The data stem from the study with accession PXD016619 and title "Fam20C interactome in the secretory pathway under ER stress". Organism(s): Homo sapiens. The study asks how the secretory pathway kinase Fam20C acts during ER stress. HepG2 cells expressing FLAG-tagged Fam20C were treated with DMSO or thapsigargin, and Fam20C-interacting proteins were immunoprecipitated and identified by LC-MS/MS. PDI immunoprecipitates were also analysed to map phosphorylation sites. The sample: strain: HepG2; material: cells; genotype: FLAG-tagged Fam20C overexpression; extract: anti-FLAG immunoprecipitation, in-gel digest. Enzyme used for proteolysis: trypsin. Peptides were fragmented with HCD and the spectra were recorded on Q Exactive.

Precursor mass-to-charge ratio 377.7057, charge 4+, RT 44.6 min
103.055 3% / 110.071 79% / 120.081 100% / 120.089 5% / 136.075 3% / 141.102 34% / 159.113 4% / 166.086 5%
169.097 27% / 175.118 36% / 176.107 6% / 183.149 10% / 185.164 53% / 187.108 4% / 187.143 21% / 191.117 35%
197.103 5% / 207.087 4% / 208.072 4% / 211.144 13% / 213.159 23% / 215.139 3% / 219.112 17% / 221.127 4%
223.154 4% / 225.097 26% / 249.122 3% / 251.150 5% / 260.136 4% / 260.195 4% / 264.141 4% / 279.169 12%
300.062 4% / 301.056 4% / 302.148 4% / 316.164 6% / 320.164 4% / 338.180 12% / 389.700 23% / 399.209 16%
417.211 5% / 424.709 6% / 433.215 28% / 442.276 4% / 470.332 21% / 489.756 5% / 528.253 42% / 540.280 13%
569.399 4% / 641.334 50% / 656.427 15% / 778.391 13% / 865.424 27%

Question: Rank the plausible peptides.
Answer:
- LPAFTLSHLESHR [0.99]

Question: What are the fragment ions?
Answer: 175.12 y1, 399.21 y3, 528.25 y4, 641.33 y5, 778.39 y6, 389.70 y6 2+, 260.14 y6 3+, 865.42 y7, 433.22 y7 2+, 489.76 y8 2+, 540.28 y9 2+, 211.14 b2, 183.15 a2, 141.10 int(PA-CO), 169.10 int(PA), 187.14 int(TL-CO), 191.12 int(AF-CO), 197.10 int(SH-CO), 207.09 int(SH-H2O), 215.14 int(TL), 219.11 int(AF), 221.13 int(FT-CO), 223.15 int(HL-CO), 225.10 int(SH), 249.12 int(FT), 251.15 int(HL), 316.16 int(PAF), 338.18 int(LSH), 417.21 int(PAFT), 110.07 imm. H, 120.08 imm. F

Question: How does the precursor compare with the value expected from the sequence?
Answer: The calculated m/z comes out at 377.7059, for an error of -0.4 ppm.

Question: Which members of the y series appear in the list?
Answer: y1, y3, y4, y5, y6, y7, y8 and y9.

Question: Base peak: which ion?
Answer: Peak m/z 120.081 -> imm. F: the immonium ion of phenylalanine.

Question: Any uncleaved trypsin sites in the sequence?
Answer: No missed cleavages.